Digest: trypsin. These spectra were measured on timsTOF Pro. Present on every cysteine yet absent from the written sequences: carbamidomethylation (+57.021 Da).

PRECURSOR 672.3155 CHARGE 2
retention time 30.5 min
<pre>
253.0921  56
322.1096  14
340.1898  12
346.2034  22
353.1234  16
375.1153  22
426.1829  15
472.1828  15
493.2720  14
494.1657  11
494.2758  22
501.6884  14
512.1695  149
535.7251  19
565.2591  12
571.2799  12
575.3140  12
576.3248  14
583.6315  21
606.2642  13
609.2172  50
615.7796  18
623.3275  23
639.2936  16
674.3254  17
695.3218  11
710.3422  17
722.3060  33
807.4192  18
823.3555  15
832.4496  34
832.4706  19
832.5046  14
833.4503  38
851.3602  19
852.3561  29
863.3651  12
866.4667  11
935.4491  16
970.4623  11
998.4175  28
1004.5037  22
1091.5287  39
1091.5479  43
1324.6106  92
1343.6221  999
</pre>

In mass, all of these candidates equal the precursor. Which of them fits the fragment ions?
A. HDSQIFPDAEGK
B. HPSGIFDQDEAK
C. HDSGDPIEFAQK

C: HDSGDPIEFAQK. Matched b and y ion counts: 3 for A, 0 for B and 12 for C.

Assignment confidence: very high, 99%
Assignments: 346.2034 (y(3)), 493.2720 (y(4)), 832.4496 (y(7)), 1004.5037 (y(9)), 1091.5287 (y(10)), 253.0921 (b(2)), 512.1695 (b(5)), 609.2172 (b(6)), 722.3060 (b(7)), 851.3602 (b(8)), 426.1829 (b(8)++), 998.4175 (b(9)), 322.1096 (b(3)-H2O), 494.1657 (b(5)-H2O), 823.3555 (a(8)), 1343.6221 (prec), 375.1153 (internal-DSGD)